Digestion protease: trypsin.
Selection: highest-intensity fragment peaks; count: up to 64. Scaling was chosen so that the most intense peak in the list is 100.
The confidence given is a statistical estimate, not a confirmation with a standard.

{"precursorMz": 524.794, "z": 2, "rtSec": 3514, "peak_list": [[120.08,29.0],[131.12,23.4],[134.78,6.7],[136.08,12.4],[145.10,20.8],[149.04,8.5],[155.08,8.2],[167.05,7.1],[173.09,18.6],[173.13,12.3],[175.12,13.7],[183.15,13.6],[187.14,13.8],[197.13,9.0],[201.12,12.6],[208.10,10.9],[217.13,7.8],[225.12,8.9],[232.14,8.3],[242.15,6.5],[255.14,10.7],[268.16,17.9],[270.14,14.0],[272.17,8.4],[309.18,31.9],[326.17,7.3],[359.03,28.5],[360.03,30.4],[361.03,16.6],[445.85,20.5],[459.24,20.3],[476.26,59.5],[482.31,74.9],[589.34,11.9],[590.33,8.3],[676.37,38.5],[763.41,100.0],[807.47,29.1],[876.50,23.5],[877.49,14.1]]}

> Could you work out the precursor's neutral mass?
It comes to 1047.573 Da, via (m/z − 1.00728) × 2.

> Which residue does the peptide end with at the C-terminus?
R, that is, arginine.

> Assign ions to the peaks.
y1 +R (175.12); y2 +G (232.14); y4 +PF (476.26); y5 +L (589.34); y6 +S (676.37); y7 +S (763.41); y8 +I (876.50); b2 +AT (173.09); y4-NH3 (459.24); b2-H2O (155.08); b3-H2O (268.16); a2 (145.10); internal-IS-CO (173.13); internal-IS (201.12); imm(F) (120.08)

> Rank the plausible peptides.
ATISSLPFGR, probability 99%

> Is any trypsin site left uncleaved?
None present.